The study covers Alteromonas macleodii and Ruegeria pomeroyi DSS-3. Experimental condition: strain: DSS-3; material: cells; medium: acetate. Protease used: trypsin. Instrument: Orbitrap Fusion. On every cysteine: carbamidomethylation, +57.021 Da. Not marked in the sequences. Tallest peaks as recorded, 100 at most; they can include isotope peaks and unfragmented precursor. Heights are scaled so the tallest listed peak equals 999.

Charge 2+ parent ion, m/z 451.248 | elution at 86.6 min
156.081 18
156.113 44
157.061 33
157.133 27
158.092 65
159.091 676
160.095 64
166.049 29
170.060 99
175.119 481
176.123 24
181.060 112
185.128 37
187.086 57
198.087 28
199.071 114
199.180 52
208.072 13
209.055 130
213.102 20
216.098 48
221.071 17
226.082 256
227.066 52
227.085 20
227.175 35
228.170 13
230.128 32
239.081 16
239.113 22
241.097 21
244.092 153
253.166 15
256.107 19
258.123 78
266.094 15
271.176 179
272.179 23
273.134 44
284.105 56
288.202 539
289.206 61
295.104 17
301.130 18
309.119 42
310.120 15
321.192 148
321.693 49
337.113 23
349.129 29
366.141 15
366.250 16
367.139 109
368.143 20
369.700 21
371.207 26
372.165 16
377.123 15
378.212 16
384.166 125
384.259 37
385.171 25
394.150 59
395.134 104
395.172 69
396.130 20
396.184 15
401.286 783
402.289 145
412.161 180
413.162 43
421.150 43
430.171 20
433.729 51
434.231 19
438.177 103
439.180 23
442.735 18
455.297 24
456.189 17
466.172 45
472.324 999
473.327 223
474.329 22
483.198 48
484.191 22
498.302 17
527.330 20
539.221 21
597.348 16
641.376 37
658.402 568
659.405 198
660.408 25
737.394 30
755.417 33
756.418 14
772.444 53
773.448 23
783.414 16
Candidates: {"ENWAILR": "99%"}
Modifications: none
Elemental formula: C41H64N12O11
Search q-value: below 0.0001
Protein match: NADH-quinone oxidoreductase (nuoG, Q5LPS5)
Location: 577-583
Measured neutral mass: 900.481 Da
Fragment assignments:
| m/z | ion |
|---|---|
| 157.13 | int. AI-CO |
| 158.09 | y(1)-NH3 |
| 159.09 | imm W |
| 160.10 | imm W M+1 |
| 175.12 | y(1) |
| 176.12 | y(1) M+1 |
| 185.13 | int. AI |
| 199.18 | int. IL-CO |
| 216.10 | a(2) |
| 226.08 | b(2)-H2O |
| 227.07 | b(2)-NH3 |
| 227.09 | b(2)-H2O M+1 |
| 227.18 | int. IL |
| 230.13 | int. WA-CO |
| 244.09 | b(2) |
| 258.12 | int. WA |
| 271.18 | y(2)-NH3 |
| 272.18 | y(2)-NH3 M+1 |
| 273.13 | int. NW-CO |
| 288.20 | y(2) |
| 289.21 | y(2) M+1 |
| 301.13 | int. NW |
| 321.19 | y(5)-NH3^2 |
| 321.69 | y(5)-NH3^2 M+1 |
| 371.21 | int. WAI |
| 372.17 | int. NWA |
| 378.21 | y(6)-NH3^2 |
| 384.26 | y(3)-NH3 |
| 401.29 | y(3) |
| 402.29 | y(3) M+1 |
| 412.16 | b(3)-H2O |
| 413.16 | b(3)-H2O M+1 |
| 430.17 | b(3) |
| 442.74 | p-NH3^2 |
| 455.30 | y(4)-NH3 |
| 472.32 | y(4) |
| 473.33 | y(4) M+1 |
| 474.33 | y(4) M+2 |
| 483.20 | b(4)-H2O |
| 641.38 | y(5)-NH3 |
| 658.40 | y(5) |
| 659.41 | y(5) M+1 |
| 660.41 | y(5) M+2 |
| 755.42 | y(6)-NH3 |
| 756.42 | y(6)-NH3 M+1 |
| 772.44 | y(6) |
| 773.45 | y(6) M+1 |